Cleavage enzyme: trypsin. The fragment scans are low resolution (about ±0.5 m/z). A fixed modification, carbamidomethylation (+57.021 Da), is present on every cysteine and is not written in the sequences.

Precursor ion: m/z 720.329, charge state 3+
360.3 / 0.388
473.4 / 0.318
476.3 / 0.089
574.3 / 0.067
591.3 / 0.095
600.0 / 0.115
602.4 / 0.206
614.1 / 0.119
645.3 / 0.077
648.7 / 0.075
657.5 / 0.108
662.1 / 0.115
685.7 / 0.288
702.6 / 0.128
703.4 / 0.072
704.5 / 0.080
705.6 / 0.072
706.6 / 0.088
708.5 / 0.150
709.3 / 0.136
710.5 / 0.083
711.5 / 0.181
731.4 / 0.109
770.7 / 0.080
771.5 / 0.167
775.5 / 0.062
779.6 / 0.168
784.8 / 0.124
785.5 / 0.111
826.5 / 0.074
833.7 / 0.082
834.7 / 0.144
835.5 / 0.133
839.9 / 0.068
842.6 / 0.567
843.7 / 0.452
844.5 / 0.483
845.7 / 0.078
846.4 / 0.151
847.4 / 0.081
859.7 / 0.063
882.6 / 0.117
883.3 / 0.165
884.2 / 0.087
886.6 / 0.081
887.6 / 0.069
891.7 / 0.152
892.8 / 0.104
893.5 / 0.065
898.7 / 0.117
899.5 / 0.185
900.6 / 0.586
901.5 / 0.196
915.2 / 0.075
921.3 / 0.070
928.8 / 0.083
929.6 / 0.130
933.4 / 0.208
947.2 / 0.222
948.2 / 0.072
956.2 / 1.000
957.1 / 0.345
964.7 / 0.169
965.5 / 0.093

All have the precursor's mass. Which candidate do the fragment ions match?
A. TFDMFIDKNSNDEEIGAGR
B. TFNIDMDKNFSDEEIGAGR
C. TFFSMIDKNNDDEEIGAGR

B.

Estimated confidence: very strong, 99%
Ions assigned: 360.3: y4 | 473.4: y5 | 602.4: y6 | 731.4: y7 | 846.4: y8 | 933.4: y9 | 662.1: y12²⁺ | 784.8: y14²⁺ | 842.6: y15²⁺ | 956.2: y17²⁺ | 476.3: b4 | 591.3: b5 | 614.1: b10²⁺ | 657.5: b11²⁺ | 779.6: b13²⁺ | 900.6: b15²⁺ | 964.7: b17²⁺ | 574.3: b5-NH3 | 847.4: y8+i